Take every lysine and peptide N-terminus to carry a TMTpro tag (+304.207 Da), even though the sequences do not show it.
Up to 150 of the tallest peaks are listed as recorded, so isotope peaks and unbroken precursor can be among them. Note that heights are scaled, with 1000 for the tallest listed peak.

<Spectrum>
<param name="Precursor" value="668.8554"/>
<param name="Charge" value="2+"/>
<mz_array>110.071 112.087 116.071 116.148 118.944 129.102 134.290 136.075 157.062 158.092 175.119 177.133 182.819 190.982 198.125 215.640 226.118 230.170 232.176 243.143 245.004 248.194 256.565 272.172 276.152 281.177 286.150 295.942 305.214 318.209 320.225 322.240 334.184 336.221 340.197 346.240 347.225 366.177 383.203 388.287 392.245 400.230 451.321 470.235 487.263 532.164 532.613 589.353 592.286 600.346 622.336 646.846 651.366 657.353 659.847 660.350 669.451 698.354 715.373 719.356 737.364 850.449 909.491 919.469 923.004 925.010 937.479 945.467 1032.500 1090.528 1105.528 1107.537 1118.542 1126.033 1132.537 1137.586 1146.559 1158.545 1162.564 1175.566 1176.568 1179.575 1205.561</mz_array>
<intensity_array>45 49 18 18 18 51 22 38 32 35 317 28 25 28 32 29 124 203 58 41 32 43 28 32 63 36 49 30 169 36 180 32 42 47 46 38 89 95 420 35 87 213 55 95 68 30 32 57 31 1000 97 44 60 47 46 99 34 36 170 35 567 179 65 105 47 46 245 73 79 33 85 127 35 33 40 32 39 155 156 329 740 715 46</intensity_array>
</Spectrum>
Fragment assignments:
mz,ion
112.087,imm. R-NH3
158.092,y1-NH3+
175.119,y1+
198.125,int PQ-CO
226.118,int PQ
286.150,y2-NH3+
305.214,whole tag
383.203,y3-NH3+
392.245,b1+
400.230,y3+
470.235,y4-NH3+
487.263,y4+
600.346,y5+
622.336,b3+
659.847,precursor-H2O++
715.373,y6+
719.356,b4-H2O+
737.364,b4+
850.449,b5+
919.469,b6-H2O+
937.479,b6+
945.467,y8+
Rank 1: STEDLSPQR
P(correct): 0.99
Elemental formula: C49[13C]7H94N14[15N]2O21; Calculated mass: 1335.6955 Da; Matched intensity: 46%; Cleavages seen: 6 of 8; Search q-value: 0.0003; From protein: Erbin (Erbin, Q80TH2); Taxon: Mus musculus

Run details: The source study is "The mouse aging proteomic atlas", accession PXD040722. Sample origin: Mus musculus. Experimental condition: strain: C57BL/6J; genotype: wild type; mixed in run: ages 6, 15, 24 and 30 months. Protease for the digest: trypsin. Instrument: Orbitrap Fusion Lumos.